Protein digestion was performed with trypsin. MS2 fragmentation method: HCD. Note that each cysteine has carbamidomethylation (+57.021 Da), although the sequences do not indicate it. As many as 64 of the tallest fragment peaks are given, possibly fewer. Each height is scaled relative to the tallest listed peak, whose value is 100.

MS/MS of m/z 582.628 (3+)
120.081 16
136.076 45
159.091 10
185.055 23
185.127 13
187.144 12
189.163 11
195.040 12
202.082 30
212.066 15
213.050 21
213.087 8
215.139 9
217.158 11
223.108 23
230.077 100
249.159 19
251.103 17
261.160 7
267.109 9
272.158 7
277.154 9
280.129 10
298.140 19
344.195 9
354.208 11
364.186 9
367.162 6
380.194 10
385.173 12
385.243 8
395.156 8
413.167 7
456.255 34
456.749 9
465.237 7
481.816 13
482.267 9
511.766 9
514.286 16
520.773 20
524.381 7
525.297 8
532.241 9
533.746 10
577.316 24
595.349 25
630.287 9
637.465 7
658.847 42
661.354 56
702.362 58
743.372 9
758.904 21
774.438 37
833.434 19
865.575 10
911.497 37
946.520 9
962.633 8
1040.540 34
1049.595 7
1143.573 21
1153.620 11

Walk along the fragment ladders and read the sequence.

At charge 3+, a precursor m/z of 582.628 gives a neutral mass of 1744.862 Da.

Take water plus a proton (19.018) as the start and read the y series from the C-terminus:
y1 185.127: +166.109 = R(+10.01)
y2 272.158: +87.031 = S
y3 385.243: +113.085 = L/I
y4 514.286: +129.043 = E
y5 661.354: +147.068 = F
y6 774.438: +113.084 = L/I
y7 911.497: +137.059 = H
y8 1040.540: +129.043 = E
y9 1153.620: +113.080 = L/I
Taking the last y ion from MH+ leaves 592.25 = an open gap

The steps fix [592.25 Da]LEHLFELSR(+10), where a mass stands for residues that they leave open. I and L are not distinguished.

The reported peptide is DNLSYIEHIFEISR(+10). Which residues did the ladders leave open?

The gap of 592.25 is DNLSY, calculated 592.249.
Whole peptide: calculated 1744.866 Da, measured 1744.862.

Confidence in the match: almost certain
Peaks accounted for: imm(F) 120.081 | imm(Y) 136.076 | y1 185.127 | a2 202.082 | b2-H2O 212.066 | b2-NH3 213.050 | int. SY-CO 223.108 | b2 230.077 | int. YI-CO 249.159 | int. SY 251.103 | int. IF 261.160 | int. EH 267.109 | y2 272.158 | int. YI 277.154 | int. LSY 364.186 | int. IEH 380.194 | y3 385.243 | b4-NH3 413.167 | y7^2+ 456.255 | y7^2+ isotope 456.749 | y8-H2O^2+ 511.766 | y4 514.286 | y8^2+ 520.773 | y9^2+ 577.316 | y10^2+ 658.847 | y5 661.354 | y11^2+ 702.362 | y12^2+ 758.904 | y6 774.438 | y7 911.497 | y8 1040.540 | y9 1153.620